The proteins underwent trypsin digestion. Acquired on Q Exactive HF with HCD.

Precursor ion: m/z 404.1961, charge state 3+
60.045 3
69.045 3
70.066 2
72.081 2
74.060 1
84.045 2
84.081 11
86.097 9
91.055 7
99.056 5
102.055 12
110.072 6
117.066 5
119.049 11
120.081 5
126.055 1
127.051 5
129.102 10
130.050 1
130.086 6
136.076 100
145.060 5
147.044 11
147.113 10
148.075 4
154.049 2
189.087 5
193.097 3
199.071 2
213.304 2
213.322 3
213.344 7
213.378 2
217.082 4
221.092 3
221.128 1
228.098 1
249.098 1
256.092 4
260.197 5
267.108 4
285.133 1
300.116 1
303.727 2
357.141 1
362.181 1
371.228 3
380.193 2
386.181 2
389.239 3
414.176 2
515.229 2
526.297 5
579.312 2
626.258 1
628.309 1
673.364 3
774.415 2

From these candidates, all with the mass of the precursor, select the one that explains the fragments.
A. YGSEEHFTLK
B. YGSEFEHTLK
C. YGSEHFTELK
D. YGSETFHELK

D, peptide YGSETFHELK. b and y ion matches: 5 for A, 5 for B, 6 for C and 8 for D.

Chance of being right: 0.99
Labelled peaks:
60.045  S immonium
74.060  y1^2
84.045  E-H2O immonium
84.081  K-NH3 immonium
86.097  L/I immonium
102.055  E immonium
110.072  H immonium
117.066  GS-CO internal
120.081  F immonium
127.051  GS-H2O internal
129.102  y1-H2O
130.086  y1-NH3
136.076  Y immonium
145.060  GS internal
147.113  y1
189.087  SE-CO internal
193.097  a2
199.071  SE-H2O internal
217.082  SE internal
221.092  b2
249.098  HE-H2O internal
260.197  y2
267.108  HE internal
285.133  FH internal
362.181  HEL-H2O internal
371.228  y3-H2O
380.193  HEL internal
386.181  TFH internal
389.239  y3
414.176  FHE internal
526.297  y4
673.364  y5
774.415  y6